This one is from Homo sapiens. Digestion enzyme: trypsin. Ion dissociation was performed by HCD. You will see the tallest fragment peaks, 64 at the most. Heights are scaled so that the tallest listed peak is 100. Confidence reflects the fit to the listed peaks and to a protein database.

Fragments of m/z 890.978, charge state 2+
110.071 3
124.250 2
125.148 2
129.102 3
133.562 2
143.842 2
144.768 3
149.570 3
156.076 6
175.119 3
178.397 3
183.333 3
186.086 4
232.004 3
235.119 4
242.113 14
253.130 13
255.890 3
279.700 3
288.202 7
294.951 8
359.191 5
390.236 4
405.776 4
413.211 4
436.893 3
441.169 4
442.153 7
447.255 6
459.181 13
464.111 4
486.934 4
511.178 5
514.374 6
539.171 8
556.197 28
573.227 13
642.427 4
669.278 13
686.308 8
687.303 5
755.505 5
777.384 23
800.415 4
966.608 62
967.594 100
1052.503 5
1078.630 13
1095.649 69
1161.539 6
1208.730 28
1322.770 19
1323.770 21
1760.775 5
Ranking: {"SGENANIQPN[+0.9840]IQLILR": "90%", "SGENANIQ[+0.9840]PNIQLILR": "10%"}
Monoisotopic mass: 1779.9479 Da; Backbone bonds with an ion: 9 of 15; Protein: Mediator of RNA polymerase II transcription subunit 24 (MED24, O75448); Location: 397-412
Ions assigned for the leading candidate: 967.594 y8; 1095.649 y9; 1208.730 y10; 556.197 b6-NH3; 1323.770 y11 iso1; 1322.770 y11; 1078.630 y9-NH3; 459.181 b5; 573.227 b6; 669.278 b7-NH3; 686.308 b7; 288.202 y2; 442.153 b5-NH3; 514.374 y4; 755.505 y6; 642.427 y5; 186.086 internal NA; 441.169 b5-H2O; 413.211 internal NANI; 175.119 y1